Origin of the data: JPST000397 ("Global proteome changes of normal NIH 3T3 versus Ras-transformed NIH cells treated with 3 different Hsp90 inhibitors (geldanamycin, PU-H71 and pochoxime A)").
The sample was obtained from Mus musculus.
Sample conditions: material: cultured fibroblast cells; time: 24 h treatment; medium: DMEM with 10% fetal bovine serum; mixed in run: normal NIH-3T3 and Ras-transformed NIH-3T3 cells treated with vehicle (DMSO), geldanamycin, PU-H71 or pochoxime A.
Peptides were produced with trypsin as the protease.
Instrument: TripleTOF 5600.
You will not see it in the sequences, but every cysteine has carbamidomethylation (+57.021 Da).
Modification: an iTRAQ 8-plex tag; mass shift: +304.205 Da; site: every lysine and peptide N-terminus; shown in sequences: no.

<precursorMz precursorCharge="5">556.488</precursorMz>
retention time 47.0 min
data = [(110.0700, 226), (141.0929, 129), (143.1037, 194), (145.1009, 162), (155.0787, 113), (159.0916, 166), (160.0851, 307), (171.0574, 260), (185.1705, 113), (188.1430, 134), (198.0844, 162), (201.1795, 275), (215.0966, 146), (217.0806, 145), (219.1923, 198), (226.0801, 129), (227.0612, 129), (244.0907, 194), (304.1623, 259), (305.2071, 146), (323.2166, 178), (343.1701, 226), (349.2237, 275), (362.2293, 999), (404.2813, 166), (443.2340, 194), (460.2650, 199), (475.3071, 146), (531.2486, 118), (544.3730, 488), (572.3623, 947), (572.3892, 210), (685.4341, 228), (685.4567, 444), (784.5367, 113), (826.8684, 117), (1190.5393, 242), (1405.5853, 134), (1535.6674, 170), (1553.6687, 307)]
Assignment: GPLLVQDVVFTDEMAHFDRER (confidence 99%)
PTMs: only the fixed ones
Elemental formula: C116[13C]7H192N33[15N]O37S
Explained intensity: 54%
Bond coverage: 10 of 20
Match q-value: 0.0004
Residues whose order the peaks leave open: P2-L3, Q6-V8, F10-D12, M14-D18, E20-R21
Peaks accounted for: 110.07 -> imm H; 217.08 -> internal TD; 244.09 -> internal QD; 304.16 -> y2; 362.23 -> b1; 443.23 -> y3-NH3; 460.27 -> y3; 531.25 -> y8++; 544.37 -> a3; 572.36 -> b3; 685.46 -> b4; 784.54 -> b5; 826.87 -> y13++; 1190.54 -> y9; 1535.67 -> y12-H2O; 1553.67 -> y12